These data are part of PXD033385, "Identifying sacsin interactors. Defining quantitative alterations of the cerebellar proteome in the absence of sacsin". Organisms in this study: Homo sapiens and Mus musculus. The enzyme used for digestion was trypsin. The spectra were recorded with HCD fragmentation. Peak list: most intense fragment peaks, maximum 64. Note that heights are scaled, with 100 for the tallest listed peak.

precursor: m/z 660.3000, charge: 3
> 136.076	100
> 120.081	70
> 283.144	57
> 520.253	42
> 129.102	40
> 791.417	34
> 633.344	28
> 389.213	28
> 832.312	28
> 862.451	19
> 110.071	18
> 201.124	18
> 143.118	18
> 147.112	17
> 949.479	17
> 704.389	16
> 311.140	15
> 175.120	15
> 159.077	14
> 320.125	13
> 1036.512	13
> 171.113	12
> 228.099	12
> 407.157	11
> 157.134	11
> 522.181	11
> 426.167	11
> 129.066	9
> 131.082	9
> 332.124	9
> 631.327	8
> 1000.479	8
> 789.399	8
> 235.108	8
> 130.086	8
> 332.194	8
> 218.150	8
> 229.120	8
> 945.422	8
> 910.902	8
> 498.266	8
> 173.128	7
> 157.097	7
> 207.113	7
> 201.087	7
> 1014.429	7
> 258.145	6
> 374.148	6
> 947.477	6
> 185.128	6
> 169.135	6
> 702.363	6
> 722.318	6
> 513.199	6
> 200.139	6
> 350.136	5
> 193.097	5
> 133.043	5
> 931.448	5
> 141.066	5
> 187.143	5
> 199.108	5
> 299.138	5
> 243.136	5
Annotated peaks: no assignments
First choice: no confident match